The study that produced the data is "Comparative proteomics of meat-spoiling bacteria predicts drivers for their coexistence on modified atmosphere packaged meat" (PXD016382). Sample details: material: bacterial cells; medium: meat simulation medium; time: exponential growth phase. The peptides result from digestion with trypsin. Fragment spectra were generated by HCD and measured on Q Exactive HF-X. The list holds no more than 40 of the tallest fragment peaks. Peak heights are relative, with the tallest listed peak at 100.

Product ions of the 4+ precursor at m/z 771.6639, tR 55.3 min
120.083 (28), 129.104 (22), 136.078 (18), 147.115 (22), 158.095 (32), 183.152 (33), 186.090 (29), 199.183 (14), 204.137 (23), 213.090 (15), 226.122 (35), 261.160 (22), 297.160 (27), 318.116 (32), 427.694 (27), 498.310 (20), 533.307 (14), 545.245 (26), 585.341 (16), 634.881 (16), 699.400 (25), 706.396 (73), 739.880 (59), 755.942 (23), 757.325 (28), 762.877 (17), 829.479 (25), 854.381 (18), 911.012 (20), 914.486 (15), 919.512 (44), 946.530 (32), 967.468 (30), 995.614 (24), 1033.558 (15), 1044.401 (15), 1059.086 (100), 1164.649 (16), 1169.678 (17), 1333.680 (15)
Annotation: 120.083 immonium F | 129.104 y1-H2O | 136.078 immonium Y | 147.115 y1 | 213.090 internal PD | 226.122 internal PQ | 297.160 internal PQA | 318.116 b3 | 498.310 y9 2+ | 545.245 b5 | 585.341 y11 2+ | 634.881 y12 2+ | 699.400 y13 2+ | 706.396 y19 3+ | 755.942 y14 2+ | 757.325 b7 | 829.479 y15 2+ | 854.381 b8 | 911.012 y16 2+ | 946.530 y17 2+ | 967.468 b9 | 995.614 y9 | 1059.086 y19 2+ | 1169.678 y11
Best hit: MDAINPDPIPQAYFLEVSSPGAERPLKK
Confidence: very high
Other candidates: none
Modifications: none | Molecular formula: C139H219N35O42S | Theoretical neutral mass: 3082.5798 Da | Precursor error: +15.1 ppm | Matched intensity: 64% | Protein match: Ribosome maturation factor RimP (rimP, A0AAW9JNE5) | Protein positions: 63-90 | Measured neutral mass: 3082.626 Da